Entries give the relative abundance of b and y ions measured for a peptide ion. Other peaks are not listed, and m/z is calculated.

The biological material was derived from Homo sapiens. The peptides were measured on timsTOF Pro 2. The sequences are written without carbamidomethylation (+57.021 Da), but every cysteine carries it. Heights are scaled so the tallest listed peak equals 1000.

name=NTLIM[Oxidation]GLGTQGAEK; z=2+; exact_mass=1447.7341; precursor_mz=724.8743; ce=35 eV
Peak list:
m/z 216.098, Int. 331 "b2"
m/z 329.182, Int. 477 "b3"
m/z 442.266, Int. 1000 "b4"
m/z 532.273, Int. 244 "y5"
m/z 633.320, Int. 257 "y6"
m/z 816.428, Int. 172 "b8"
m/z 917.476, Int. 175 "b9"
m/z 1007.483, Int. 179 "y10"
m/z 1045.535, Int. 143 "b10"
m/z 1102.556, Int. 149 "b11"
m/z 1120.567, Int. 227 "y11"

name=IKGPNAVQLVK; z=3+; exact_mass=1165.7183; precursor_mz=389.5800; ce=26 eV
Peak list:
m/z 359.265, Int. 541 "y3"
m/z 487.324, Int. 1000 "y4"
m/z 527.324, Int. 755 "y10++"
m/z 581.341, Int. 704 "b6"
m/z 586.392, Int. 255 "y5"
m/z 657.429, Int. 929 "y6"
m/z 771.472, Int. 633 "y7"
m/z 808.468, Int. 377 "b8"
m/z 921.552, Int. 122 "b9"

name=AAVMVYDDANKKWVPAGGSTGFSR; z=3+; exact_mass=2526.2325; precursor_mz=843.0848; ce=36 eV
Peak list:
m/z 242.150, Int. 430 "b3"
m/z 262.151, Int. 345 "y2"
m/z 472.259, Int. 444 "b5"
m/z 635.322, Int. 331 "b6"
m/z 654.321, Int. 401 "y6"
m/z 711.342, Int. 338 "y7"
m/z 746.866, Int. 352 "b13++"
m/z 750.349, Int. 197 "b7"
m/z 768.363, Int. 345 "y8"
m/z 796.401, Int. 1000 "b14++"
m/z 796.421, Int. 401 "y15++"
m/z 839.401, Int. 352 "y9"
m/z 844.927, Int. 500 "b15++"
m/z 936.453, Int. 591 "y10"
m/z 937.467, Int. 556 "b18++"
m/z 946.966, Int. 211 "y18++"
m/z 1028.498, Int. 387 "y19++"
m/z 1035.522, Int. 352 "y11"
m/z 1078.032, Int. 85 "y20++"
m/z 1143.552, Int. 444 "y21++"
m/z 1178.551, Int. 310 "b11"
m/z 1193.086, Int. 338 "y22++"

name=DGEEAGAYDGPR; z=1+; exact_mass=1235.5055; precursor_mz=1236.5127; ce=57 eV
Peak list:
m/z 329.193, Int. 1000 "y3"
m/z 630.237, Int. 82 "b7"
m/z 806.379, Int. 82 "y8"
m/z 935.422, Int. 492 "y9"
m/z 1121.486, Int. 213 "y11"

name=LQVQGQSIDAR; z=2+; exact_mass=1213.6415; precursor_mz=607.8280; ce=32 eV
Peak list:
m/z 242.150, Int. 203 "b2"
m/z 246.156, Int. 179 "y2"
m/z 341.218, Int. 427 "b3"
m/z 361.183, Int. 281 "y3"
m/z 469.277, Int. 301 "b4"
m/z 474.267, Int. 276 "y4"
m/z 526.298, Int. 98 "b5"
m/z 561.299, Int. 256 "y5"
m/z 654.357, Int. 94 "b6"
m/z 689.358, Int. 285 "y6"
m/z 746.379, Int. 622 "y7"
m/z 874.438, Int. 577 "y8"
m/z 969.500, Int. 268 "b9"
m/z 973.506, Int. 1000 "y9"
m/z 1040.537, Int. 146 "b10"
m/z 1101.565, Int. 451 "y10"

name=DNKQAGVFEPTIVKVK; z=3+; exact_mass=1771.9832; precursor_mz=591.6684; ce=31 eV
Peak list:
m/z 246.181, Int. 224 "y2"
m/z 344.242, Int. 197 "y6++"
m/z 357.182, Int. 126 "b7++"
m/z 358.172, Int. 153 "b3"
m/z 374.276, Int. 117 "y3"
m/z 392.768, Int. 475 "y7++"
m/z 430.717, Int. 137 "b8++"
m/z 457.289, Int. 153 "y8++"
m/z 473.345, Int. 317 "y4"
m/z 486.231, Int. 117 "b4"
m/z 495.238, Int. 177 "b9++"
m/z 530.824, Int. 171 "y9++"
m/z 557.268, Int. 62 "b5"
m/z 580.358, Int. 160 "y10++"
m/z 586.429, Int. 262 "y5"
m/z 594.288, Int. 106 "b11++"
m/z 608.869, Int. 126 "y11++"
m/z 614.289, Int. 222 "b6"
m/z 644.387, Int. 390 "y12++"
m/z 650.830, Int. 104 "b12++"
m/z 687.476, Int. 275 "y6"
m/z 700.364, Int. 291 "b13++"
m/z 708.417, Int. 117 "y13++"
m/z 713.358, Int. 947 "b7"
m/z 764.412, Int. 73 "b14++"
m/z 772.464, Int. 151 "y14++"
m/z 784.529, Int. 1000 "y7"
m/z 860.426, Int. 213 "b8"
m/z 913.572, Int. 277 "y8"
m/z 989.469, Int. 204 "b9"
m/z 1060.640, Int. 64 "y9"
m/z 1159.708, Int. 22 "y10"

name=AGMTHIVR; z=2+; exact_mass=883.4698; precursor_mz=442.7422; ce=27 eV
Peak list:
m/z 260.106, Int. 97 "b3"
m/z 274.187, Int. 317 "y2"
m/z 361.154, Int. 81 "b4"
m/z 387.271, Int. 469 "y3"
m/z 498.213, Int. 88 "b5"
m/z 524.330, Int. 882 "y4"
m/z 611.297, Int. 87 "b6"
m/z 625.378, Int. 1000 "y5"
m/z 710.365, Int. 106 "b7"
m/z 756.419, Int. 305 "y6"
m/z 813.440, Int. 233 "y7"

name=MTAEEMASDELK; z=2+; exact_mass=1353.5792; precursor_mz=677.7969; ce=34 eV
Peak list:
m/z 233.095, Int. 155 "b2"
m/z 260.197, Int. 184 "y2"
m/z 304.133, Int. 121 "b3"
m/z 389.239, Int. 339 "y3"
m/z 433.175, Int. 164 "b4"
m/z 504.266, Int. 223 "y4"
m/z 562.218, Int. 266 "b5"
m/z 591.298, Int. 497 "y5"
m/z 662.336, Int. 347 "y6"
m/z 693.258, Int. 178 "b6"
m/z 764.295, Int. 184 "b7"
m/z 793.376, Int. 958 "y7"
m/z 922.419, Int. 1000 "y8"
m/z 966.354, Int. 169 "b9"
m/z 1051.461, Int. 582 "y9"
m/z 1095.397, Int. 251 "b10"
m/z 1122.498, Int. 766 "y10"
m/z 1208.481, Int. 116 "b11"
m/z 1223.546, Int. 387 "y11"

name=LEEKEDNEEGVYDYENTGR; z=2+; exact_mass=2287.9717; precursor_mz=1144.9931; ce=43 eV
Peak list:
m/z 739.337, Int. 813 "y6"
m/z 854.364, Int. 424 "y7"
m/z 1017.427, Int. 220 "y8"
m/z 1116.469, Int. 644 "b9"
m/z 1173.491, Int. 458 "b10"
m/z 1173.517, Int. 1000 "y10"
m/z 1272.559, Int. 169 "b11"

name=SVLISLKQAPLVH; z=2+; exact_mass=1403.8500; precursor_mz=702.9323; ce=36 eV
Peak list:
m/z 255.145, Int. 428 "y2"
m/z 300.192, Int. 819 "b3"
m/z 368.229, Int. 562 "y3"
m/z 413.276, Int. 495 "b4"
m/z 465.282, Int. 400 "y4"
m/z 500.308, Int. 371 "b5"
m/z 536.319, Int. 1000 "y5"
m/z 613.392, Int. 571 "b6"
m/z 664.378, Int. 962 "y6"
m/z 792.473, Int. 705 "y7"
m/z 869.545, Int. 238 "b8"
m/z 905.557, Int. 676 "y8"
m/z 940.583, Int. 533 "b9"
m/z 992.589, Int. 705 "y9"
m/z 1037.635, Int. 95 "b10"
m/z 1105.673, Int. 362 "y10"
m/z 1150.719, Int. 238 "b11"
m/z 1218.757, Int. 505 "y11"
m/z 1249.788, Int. 705 "b12"

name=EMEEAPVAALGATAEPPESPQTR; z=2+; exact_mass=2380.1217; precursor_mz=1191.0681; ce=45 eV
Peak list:
m/z 588.310, Int. 557 "y5"
m/z 590.213, Int. 691 "b5"
m/z 687.265, Int. 1000 "b6"
m/z 786.334, Int. 804 "b7"
m/z 857.371, Int. 474 "b8"
m/z 911.458, Int. 608 "y8"
m/z 1040.501, Int. 237 "y9"
m/z 1041.492, Int. 464 "b10"
m/z 1098.514, Int. 546 "b11"
m/z 1111.538, Int. 113 "y10"
m/z 1169.551, Int. 103 "b12"
m/z 1340.644, Int. 598 "y13"
m/z 1341.635, Int. 289 "b14"
m/z 1453.728, Int. 752 "y14"

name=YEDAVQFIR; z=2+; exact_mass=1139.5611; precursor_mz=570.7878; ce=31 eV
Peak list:
m/z 288.203, Int. 113 "y2"
m/z 293.113, Int. 266 "b2"
m/z 408.140, Int. 308 "b3"
m/z 435.271, Int. 371 "y3"
m/z 479.177, Int. 115 "b4"
m/z 563.330, Int. 454 "y4"
m/z 578.246, Int. 131 "b5"
m/z 662.398, Int. 371 "y5"
m/z 706.304, Int. 123 "b6"
m/z 733.436, Int. 177 "y6"
m/z 848.462, Int. 1000 "y7"
m/z 853.373, Int. 115 "b7"
m/z 977.505, Int. 240 "y8"

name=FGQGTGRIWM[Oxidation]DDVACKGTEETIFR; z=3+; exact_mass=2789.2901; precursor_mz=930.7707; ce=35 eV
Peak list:
m/z 540.788, Int. 904 "y9++"
m/z 705.856, Int. 654 "y12++"
m/z 794.404, Int. 1000 "y6"
m/z 820.883, Int. 471 "y14++"
m/z 895.452, Int. 519 "y7"
m/z 948.430, Int. 914 "b17++"
m/z 1150.544, Int. 548 "y19++"
m/z 1150.546, Int. 529 "b10"
m/z 1293.607, Int. 548 "y22++"